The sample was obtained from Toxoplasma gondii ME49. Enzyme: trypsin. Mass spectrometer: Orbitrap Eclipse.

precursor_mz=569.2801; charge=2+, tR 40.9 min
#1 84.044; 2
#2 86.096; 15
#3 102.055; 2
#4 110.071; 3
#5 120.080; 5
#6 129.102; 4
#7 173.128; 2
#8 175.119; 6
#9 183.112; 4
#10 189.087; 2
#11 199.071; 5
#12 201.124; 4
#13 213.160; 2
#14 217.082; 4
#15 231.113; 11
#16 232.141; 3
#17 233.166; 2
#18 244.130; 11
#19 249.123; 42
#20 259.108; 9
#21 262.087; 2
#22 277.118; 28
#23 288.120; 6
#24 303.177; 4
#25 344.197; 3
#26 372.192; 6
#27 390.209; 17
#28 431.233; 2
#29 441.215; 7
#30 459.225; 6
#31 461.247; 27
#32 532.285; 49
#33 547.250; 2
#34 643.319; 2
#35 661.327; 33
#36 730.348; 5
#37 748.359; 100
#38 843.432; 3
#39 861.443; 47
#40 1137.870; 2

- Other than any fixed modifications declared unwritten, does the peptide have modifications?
  No modifications to list.

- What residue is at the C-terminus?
  Residue: arginine (R).

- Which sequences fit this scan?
  EFLSEAASAGR, 99%

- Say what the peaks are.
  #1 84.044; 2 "E-H2O immonium"
#2 86.096; 15 "L/I immonium"
#3 102.055; 2 "a1"
#4 110.071; 3 "none"
#5 120.080; 5 "F immonium"
#6 129.102; 4 "none"
#7 173.128; 2 "LS-CO internal"
#8 175.119; 6 "y1"
#9 183.112; 4 "LS-H2O internal"
#10 189.087; 2 "SE-CO internal"
#11 199.071; 5 "SE-H2O internal"
#12 201.124; 4 "LS internal"
#13 213.160; 2 "none"
#14 217.082; 4 "SE internal"
#15 231.113; 11 "none"
#16 232.141; 3 "y2"
#17 233.166; 2 "none"
#18 244.130; 11 "none"
#19 249.123; 42 "a2"
#20 259.108; 9 "b2-H2O"
#21 262.087; 2 "none"
#22 277.118; 28 "b2"
#23 288.120; 6 "SEA internal"
#24 303.177; 4 "y3"
#25 344.197; 3 "none"
#26 372.192; 6 "b3-H2O"
#27 390.209; 17 "none"
#28 431.233; 2 "none"
#29 441.215; 7 "none"
#30 459.225; 6 "b4-H2O"
#31 461.247; 27 "y5"
#32 532.285; 49 "y6"
#33 547.250; 2 "none"
#34 643.319; 2 "y7-H2O"
#35 661.327; 33 "y7"
#36 730.348; 5 "b7-H2O"
#37 748.359; 100 "b7"
#38 843.432; 3 "y9-H2O"
#39 861.443; 47 "y9"
#40 1137.870; 2 "none"

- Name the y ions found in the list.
  y1, y2, y3, y5, y6, y7 and y9.

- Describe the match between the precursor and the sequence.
  The calculated m/z is 569.2804, so the error is -0.5 ppm.